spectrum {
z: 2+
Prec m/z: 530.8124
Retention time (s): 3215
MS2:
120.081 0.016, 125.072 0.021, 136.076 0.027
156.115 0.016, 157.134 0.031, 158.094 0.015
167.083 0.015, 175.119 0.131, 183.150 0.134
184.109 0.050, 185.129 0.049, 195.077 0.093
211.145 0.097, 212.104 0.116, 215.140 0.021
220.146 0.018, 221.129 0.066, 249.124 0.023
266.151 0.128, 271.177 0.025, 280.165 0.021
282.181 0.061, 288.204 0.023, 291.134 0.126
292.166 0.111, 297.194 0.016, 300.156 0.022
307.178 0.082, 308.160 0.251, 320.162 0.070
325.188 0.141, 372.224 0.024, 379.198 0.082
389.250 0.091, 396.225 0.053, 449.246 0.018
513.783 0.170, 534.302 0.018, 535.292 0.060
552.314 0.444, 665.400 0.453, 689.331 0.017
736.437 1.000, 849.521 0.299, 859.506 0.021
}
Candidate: NPLAIYTLR
Match confidence: 99%
Mods: none
Calculated mass: 1059.6077 Da
Protein: Transport permease protein (rfbD, Q57EK5)
Residues: 100-108
Protein's organism: Brucella abortus
Explained peaks: 136.076 = immonium Y; 157.134 = int(LA-CO); 158.094 = y1-NH3; 175.119 = y1; 183.150 = int(PL-CO); 184.109 = a2; 185.129 = int(LA); 195.077 = b2-NH3; 211.145 = int(PL); 212.104 = b2; 215.140 = int(TL); 271.177 = y2-NH3; 282.181 = int(PLA); 288.204 = y2; 297.194 = a3; 307.178 = b3-H2O; 308.160 = b3-NH3; 325.188 = b3; 372.224 = y3-NH3; 379.198 = b4-NH3; 389.250 = y3; 396.225 = b4; 534.302 = y4-H2O; 535.292 = y4-NH3; 552.314 = y4; 665.400 = y5; 736.437 = y6; 849.521 = y7

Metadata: Species sampled: Brucella abortus. Peptides were generated by digestion with trypsin. The mass spectrometer used for acquisition was Q Exactive.